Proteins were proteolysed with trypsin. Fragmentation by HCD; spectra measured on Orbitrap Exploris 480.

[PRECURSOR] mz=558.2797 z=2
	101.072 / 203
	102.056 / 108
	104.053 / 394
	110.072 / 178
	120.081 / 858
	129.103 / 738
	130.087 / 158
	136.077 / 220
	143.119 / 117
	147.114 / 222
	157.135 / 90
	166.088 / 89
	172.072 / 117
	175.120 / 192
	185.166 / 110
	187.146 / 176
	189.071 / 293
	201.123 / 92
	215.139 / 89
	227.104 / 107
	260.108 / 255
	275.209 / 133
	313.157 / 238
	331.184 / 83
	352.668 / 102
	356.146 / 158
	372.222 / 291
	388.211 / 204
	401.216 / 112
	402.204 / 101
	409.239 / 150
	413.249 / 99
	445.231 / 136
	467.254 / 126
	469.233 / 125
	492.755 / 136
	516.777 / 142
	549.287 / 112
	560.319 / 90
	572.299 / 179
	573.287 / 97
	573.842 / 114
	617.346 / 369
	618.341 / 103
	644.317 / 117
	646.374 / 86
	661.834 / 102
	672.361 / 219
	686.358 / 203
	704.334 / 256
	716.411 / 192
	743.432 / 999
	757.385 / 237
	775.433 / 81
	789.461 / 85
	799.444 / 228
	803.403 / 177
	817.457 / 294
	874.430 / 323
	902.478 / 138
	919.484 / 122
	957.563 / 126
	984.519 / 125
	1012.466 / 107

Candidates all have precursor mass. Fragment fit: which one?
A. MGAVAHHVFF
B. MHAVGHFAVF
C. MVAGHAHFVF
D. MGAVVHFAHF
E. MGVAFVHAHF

Answer A: MGAVAHHVFF. Tally of matched b and y ions: 12 for A, 3 for B, 7 for C, 6 for D and 5 for E.

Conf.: 0.99
Matched peaks: 104.053 (imm. M), 110.072 (imm. H), 120.081 (imm. F), 166.088 (y1), 189.071 (b2), 260.108 (b3), 313.157 (y2), 352.668 (b7++), 402.204 (b8++), 445.231 (internal VAHH), 492.755 (y9++), 549.287 (y4), 704.334 (b7), 757.385 (y6), 803.403 (b8), 984.519 (y9)